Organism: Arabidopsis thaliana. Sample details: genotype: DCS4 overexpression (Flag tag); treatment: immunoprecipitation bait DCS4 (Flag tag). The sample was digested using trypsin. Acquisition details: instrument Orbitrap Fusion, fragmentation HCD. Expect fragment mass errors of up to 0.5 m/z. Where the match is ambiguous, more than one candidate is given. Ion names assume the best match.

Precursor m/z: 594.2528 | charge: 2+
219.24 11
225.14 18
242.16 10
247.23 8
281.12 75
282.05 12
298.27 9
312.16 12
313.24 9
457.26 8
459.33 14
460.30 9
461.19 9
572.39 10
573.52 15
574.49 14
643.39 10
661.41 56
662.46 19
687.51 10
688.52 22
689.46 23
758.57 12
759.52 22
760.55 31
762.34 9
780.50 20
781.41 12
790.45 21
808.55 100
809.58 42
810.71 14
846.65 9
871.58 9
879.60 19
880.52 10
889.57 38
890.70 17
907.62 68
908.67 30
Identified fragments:
- 281.12: y2
- 225.14: b2
- 312.16: b3
- 661.41: b6
- 808.55: b7
- 907.62: b8
- 457.26: b4-H2O
- 643.39: b6-H2O
- 790.45: b7-H2O
- 889.57: b8-H2O
- 662.46: b6 13C
- 809.58: b7 13C
- 890.70: b8-H2O 13C
- 908.67: b8 13C
Best candidate: SHSYGEFVFD (near certain)
Chemical formula: C55H70N12O18
Intensity explained: 59%
Observed mass: 1186.491 Da